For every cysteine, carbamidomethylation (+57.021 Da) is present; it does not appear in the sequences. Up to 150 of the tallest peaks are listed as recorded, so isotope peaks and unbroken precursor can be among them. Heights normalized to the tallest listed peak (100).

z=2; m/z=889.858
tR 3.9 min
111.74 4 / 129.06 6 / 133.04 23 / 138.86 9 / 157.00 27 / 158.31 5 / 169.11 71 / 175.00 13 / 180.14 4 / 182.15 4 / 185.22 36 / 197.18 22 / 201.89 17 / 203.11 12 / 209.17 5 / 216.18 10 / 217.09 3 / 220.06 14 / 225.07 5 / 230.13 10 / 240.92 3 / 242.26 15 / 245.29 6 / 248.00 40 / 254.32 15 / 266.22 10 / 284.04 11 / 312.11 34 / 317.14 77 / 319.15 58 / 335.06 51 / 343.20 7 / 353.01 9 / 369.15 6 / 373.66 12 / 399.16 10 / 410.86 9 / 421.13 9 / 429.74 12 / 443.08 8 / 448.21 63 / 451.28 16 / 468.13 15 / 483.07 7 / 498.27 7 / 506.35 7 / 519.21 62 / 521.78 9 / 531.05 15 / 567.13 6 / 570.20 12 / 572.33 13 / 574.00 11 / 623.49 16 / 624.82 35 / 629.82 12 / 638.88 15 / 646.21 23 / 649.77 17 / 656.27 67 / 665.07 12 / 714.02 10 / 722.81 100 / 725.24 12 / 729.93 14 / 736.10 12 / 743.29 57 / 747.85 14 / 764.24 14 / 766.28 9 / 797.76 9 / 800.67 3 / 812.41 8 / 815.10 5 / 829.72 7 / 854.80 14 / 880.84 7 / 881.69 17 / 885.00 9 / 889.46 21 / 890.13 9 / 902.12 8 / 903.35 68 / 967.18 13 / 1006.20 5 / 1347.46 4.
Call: CSSPVDTECSHAEGSR
Confidence: 0.99
PTMs: only the fixed ones | Elemental formula: C67H107N23O30S2 | Calculated monoisotopic mass: 1777.6996 Da | Bond coverage: 12 of 15 | Observed mass: 1777.701 Da | Order not fixed by the main ion series: C1-S2, T7-E8, G14-S15
Ion assignments:
175.00,y1
319.15,y3
448.21,y4
519.21,y5
656.27,y6
743.29,y7
903.35,y8
567.13,y10^2
624.82,y11^2
1347.46,y12
722.81,y13^2
766.28,y14^2
248.00,b2
335.06,b3
531.05,b5
646.21,b6
157.00,y1-18
725.24,y7-18
317.14,b3-18
133.04,a1
220.06,a2
880.84,prec-18^2

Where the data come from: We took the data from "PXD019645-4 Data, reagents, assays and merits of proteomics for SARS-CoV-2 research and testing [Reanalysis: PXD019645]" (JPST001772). Digest: trypsin. Instrument for these spectra: Orbitrap Fusion Lumos. The fragment scans are low resolution (about ±0.5 m/z).